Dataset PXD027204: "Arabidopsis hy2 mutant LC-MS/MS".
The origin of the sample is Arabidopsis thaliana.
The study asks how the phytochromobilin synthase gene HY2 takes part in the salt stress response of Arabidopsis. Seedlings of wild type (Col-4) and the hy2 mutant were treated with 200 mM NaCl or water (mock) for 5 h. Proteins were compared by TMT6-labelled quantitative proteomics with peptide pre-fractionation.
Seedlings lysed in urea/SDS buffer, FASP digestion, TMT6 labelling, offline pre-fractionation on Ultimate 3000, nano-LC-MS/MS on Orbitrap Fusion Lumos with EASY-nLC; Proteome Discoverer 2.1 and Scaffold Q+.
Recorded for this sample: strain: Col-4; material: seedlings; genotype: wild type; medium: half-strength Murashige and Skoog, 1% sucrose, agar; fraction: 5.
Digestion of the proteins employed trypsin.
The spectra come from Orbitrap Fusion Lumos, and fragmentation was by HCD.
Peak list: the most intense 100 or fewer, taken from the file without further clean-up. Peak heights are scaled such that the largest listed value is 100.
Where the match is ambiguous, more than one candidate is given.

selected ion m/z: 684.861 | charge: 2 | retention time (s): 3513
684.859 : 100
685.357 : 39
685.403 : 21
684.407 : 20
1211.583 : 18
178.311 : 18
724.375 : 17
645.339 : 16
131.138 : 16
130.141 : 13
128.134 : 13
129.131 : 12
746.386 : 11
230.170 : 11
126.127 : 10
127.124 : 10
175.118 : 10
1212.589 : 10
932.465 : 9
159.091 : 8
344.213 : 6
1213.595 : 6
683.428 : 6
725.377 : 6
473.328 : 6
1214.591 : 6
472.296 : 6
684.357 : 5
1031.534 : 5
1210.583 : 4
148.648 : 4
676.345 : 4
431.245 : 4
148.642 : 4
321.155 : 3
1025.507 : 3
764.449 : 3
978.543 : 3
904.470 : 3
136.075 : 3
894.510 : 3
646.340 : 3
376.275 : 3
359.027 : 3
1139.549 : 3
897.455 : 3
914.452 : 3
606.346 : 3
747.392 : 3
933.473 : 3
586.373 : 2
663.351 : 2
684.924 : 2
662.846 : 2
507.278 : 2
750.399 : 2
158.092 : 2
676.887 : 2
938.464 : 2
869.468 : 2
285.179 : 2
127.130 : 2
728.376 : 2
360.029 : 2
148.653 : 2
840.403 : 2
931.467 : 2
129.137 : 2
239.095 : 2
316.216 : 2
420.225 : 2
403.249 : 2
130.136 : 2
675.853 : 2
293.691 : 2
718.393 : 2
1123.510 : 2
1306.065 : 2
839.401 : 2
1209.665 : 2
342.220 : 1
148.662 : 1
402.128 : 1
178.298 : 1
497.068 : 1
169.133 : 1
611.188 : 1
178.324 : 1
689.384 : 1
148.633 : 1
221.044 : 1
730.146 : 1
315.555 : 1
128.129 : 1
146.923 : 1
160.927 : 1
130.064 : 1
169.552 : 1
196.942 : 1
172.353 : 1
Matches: {"[TMT6plex]-NSVDTWVYR": "99%"}
Mods: a TMT 6/10/11-plex tag on the N-terminus | Cleavages seen: 8 of 8 | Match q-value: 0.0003 | Stretches of unproven order: none
What each peak is: 175.118 [y1], 724.375 [y5], 839.401 [y6], 938.464 [y7], 1025.507 [y8], 344.213 [b1], 431.245 [b2], 645.339 [b4], 746.386 [b5], 932.465 [b6], 1031.534 [b7], 158.092 [y1-NH3], 321.155 [y2-NH3], 420.225 [y3-NH3], 728.376 [b5-H2O], 914.452 [b6-H2O], 316.216 [a1], 403.249 [a2], 718.393 [a5], 904.470 [a6], 675.853 [precursor-H2O 2+], 676.345 [precursor-NH3 2+], 684.859 [precursor 2+], 136.075 [Y immonium], 159.091 [W immonium], 230.170 [cleaved tag], 126.127 [tag reporter], 127.124 [tag reporter], 127.130 [tag reporter], 128.129 [tag reporter], 128.134 [tag reporter], 129.131 [tag reporter], 129.137 [tag reporter], 130.136 [tag reporter], 130.141 [tag reporter], 131.138 [tag reporter], 646.340 [b4 M+1], 685.357 [precursor 2+ M+1], 725.377 [y5 M+1], 747.392 [b5 M+1], 933.473 [b6 M+1]